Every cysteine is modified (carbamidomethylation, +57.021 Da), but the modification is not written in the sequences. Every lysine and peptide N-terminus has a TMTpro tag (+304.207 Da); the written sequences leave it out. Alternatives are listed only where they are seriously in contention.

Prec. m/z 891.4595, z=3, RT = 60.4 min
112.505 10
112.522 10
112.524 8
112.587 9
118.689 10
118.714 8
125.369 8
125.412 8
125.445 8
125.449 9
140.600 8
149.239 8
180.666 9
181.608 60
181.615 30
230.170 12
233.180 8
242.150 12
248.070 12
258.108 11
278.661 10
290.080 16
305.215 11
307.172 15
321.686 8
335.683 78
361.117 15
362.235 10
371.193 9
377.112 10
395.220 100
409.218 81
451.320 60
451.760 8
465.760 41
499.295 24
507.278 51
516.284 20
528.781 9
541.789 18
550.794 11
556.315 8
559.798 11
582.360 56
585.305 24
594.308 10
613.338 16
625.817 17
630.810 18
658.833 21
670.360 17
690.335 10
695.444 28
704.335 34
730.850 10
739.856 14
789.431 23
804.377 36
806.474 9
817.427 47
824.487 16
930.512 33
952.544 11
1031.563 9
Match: GHGGGFLTSCEAELQELMK (prob. 0.99)
Modified residues: only the fixed ones; Formula: C103[13C]14H188N26[15N]4O36S2; Mass error: -1.1 ppm; Bonds covered: 17 of 18; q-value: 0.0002; Protein match: Centrosomal protein of 63 kDa (CEP63, Q96MT8); Protein's organism: Homo sapiens; Observed mass: 2671.357 Da; Order not fixed by the main ion series: C10-E11
Peak assignments: internal-LQ at 242.15 | internal-SC at 248.07 | internal-QE at 258.11 | b3++ at 278.66 | internal-CE at 290.08 | tag ion at 305.22 | b4++ at 307.17 | b5++ at 335.68 | internal-CEA at 361.12 | b1+ at 362.24 | internal-ELQ at 371.19 | internal-SCE at 377.11 | b6++ at 409.22 | y1+ at 451.32 | b7++ at 465.76 | b2+ at 499.30 | b8-H2O++ at 507.28 | b8++ at 516.28 | b9-H2O++ at 550.79 | b3+ at 556.32 | b9++ at 559.80 | y2+ at 582.36 | b4+ at 613.34 | b10-H2O++ at 630.81 | b5+ at 670.36 | y3+ at 695.44 | b11++ at 704.34 | b12-H2O++ at 730.85 | b12++ at 739.86 | a6+ at 789.43 | b13++ at 804.38 | y4-H2O+ at 806.47 | b6+ at 817.43 | y4+ at 824.49 | b7+ at 930.51 | y5+ at 952.54 | b8+ at 1031.56

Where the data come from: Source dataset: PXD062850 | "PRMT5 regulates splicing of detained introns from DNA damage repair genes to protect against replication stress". This sample is of Homo sapiens origin. Recorded for this sample: material: Merkel cell carcinoma cells. The proteins had been digested by trypsin. Run on Orbitrap Eclipse, fragmented with HCD.